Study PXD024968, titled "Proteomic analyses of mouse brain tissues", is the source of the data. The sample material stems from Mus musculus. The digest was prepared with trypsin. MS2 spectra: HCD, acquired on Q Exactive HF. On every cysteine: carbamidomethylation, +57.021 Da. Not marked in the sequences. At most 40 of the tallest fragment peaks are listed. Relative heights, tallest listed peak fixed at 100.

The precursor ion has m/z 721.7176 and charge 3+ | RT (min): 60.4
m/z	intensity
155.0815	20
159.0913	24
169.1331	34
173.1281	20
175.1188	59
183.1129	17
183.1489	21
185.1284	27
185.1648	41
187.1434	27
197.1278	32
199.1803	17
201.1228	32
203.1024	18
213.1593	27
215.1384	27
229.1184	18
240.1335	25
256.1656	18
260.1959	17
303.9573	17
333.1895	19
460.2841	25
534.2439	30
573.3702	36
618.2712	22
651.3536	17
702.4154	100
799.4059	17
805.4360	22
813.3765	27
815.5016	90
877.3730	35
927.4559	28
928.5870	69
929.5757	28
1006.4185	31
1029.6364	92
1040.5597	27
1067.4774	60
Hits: {"KAM[Oxidation]EGAGTDEKTLIEILATR": 0.90}
Precursor mass error: +2.6 ppm | Matched intensity: 55% | Neutral mass: 2162.131 Da | Residues the ladder does not order: K1-D9, L17-T19
Ions assigned:
* 175.1188 = y1
* 183.1129 = b2-NH3
* 185.1284 = LA internal
* 187.1434 = TL-CO internal
* 197.1278 = TL-H2O internal
* 215.1384 = TL internal
* 460.2841 = y4
* 573.3702 = y5
* 618.2712 = b12++
* 702.4154 = y6
* 813.3765 = b9-CH4SO
* 815.5016 = y7
* 877.3730 = b9
* 928.5870 = y8
* 1006.4185 = b10
* 1029.6364 = y9